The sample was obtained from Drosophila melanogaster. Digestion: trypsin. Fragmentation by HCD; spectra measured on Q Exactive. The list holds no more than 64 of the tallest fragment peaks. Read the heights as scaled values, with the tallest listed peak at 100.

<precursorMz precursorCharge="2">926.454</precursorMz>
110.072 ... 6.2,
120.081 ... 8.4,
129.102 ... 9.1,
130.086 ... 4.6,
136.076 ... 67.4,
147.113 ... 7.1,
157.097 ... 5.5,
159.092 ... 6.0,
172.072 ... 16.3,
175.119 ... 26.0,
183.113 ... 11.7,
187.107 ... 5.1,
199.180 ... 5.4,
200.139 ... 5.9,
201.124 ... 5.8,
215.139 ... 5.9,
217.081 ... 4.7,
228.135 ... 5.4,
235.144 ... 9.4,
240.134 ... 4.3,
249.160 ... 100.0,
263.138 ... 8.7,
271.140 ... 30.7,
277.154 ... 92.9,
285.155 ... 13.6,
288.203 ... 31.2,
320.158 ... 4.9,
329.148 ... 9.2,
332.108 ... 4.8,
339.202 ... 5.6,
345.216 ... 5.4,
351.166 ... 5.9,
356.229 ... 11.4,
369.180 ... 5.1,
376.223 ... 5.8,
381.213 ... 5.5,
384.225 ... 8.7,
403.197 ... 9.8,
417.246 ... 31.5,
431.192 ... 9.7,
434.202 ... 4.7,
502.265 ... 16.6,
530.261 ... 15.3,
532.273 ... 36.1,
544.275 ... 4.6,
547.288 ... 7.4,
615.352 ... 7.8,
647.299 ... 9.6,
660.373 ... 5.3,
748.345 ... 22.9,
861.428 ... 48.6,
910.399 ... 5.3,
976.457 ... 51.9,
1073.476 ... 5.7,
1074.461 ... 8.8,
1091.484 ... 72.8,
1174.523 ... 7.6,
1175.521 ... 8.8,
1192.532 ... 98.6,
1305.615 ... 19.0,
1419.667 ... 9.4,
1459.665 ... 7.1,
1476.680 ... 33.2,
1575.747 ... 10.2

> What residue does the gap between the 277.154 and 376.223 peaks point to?
The spacing of 99.069 matches valine (V), whose residue mass is 99.068.

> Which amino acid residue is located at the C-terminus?
R, that is, arginine.

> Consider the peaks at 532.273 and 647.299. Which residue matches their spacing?
The gap equals 115.026 and corresponds to aspartate (D), which has a residue mass of 115.027.

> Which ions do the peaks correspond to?
175.12 y1+, 288.20 y2+, 417.25 y3+, 532.27 y4+, 647.30 y5+, 748.35 y6+, 861.43 y7+, 976.46 y8+, 1091.48 y9+, 1192.53 y10+, 1305.62 y11+, 1419.67 y12+, 1476.68 y13+, 1575.75 y14+, 277.15 b2+, 376.22 b3+, 547.29 b5+, 660.37 b6+, 1073.48 y9-H2O+, 1074.46 y9-NH3+, 1174.52 y10-H2O+, 1459.67 y13-NH3+, 530.26 b5-NH3+, 249.16 a2+, 129.10 internal-VG-CO, 157.10 internal-VG, 172.07 internal-GN, 200.14 internal-NL-CO, 215.14 internal-LT, 217.08 internal-TN(deam), 228.14 internal-NL, 235.14 internal-YV-CO, 263.14 internal-YV, 271.14 internal-VGN, 285.16 internal-GNL, 320.16 internal-YVG, 332.11 internal-TN(deam)D, 384.23 internal-VGNL, 434.20 internal-YVGN, 136.08 immonium Y, 1175.52 y10-H2O+ isotope

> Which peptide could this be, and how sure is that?
LYVGNLTN(deam)DITDDELR (99%)

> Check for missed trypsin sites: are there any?
Zero.